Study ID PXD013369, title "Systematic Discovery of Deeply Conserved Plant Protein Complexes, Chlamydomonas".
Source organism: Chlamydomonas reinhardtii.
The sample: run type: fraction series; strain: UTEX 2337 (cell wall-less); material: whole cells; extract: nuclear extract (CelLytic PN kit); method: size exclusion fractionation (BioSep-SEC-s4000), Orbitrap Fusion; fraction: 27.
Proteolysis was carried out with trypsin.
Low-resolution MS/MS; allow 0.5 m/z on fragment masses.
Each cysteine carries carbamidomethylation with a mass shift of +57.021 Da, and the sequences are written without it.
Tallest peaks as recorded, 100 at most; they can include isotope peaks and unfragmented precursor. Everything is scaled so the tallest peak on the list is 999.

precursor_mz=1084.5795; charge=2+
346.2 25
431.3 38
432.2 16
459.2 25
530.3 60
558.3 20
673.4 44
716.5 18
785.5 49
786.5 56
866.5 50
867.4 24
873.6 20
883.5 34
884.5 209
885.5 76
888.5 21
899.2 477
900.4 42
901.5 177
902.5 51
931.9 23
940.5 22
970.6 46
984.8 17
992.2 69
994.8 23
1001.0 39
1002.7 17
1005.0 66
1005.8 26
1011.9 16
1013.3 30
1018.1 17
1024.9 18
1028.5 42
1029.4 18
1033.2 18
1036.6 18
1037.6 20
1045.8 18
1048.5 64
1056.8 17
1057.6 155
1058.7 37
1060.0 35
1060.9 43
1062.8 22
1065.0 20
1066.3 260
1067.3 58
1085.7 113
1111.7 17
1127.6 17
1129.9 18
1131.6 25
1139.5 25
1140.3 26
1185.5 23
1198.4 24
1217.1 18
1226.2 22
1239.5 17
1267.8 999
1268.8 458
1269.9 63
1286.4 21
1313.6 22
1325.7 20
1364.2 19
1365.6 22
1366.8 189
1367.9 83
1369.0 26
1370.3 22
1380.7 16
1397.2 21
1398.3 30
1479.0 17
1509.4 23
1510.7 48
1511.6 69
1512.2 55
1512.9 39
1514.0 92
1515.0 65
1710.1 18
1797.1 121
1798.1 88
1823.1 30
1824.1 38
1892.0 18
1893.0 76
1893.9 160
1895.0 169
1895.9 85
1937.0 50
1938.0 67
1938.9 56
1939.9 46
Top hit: NAGEPWFVPISALLDVIGGGR, probability 0.99
PTMs: none
Error: +0.9 ppm
Explained intensity: 57%
Cleavages seen: 11 of 20
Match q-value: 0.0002
Organism: Chlamydomonas reinhardtii
Order not shown by the fragments: N1-A2, G3-E4, P5-W6, P9-I10, S11-L13, D15-V16, G20-R21
Annotation:
y4: 346.2
y5: 459.2
y7: 673.4
b7-NH3: 785.5
y8: 786.5
b8-H2O: 883.5
b8-NH3: 884.5
b8-NH3 M+1: 885.5
y17^2+: 899.2
b8: 901.5
b8 M+1: 902.5
y19^2+: 992.2
y11: 1057.6
y11 M+1: 1058.7
b10: 1111.7
y13: 1267.8
y13 M+1: 1268.8
y14: 1366.8
y14 M+1: 1367.9
y15: 1514.0
y15 M+1: 1515.0
y17: 1797.1
y17 M+1: 1798.1
b17: 1823.1
b17 M+1: 1824.1
b19: 1937.0
b19 M+1: 1938.0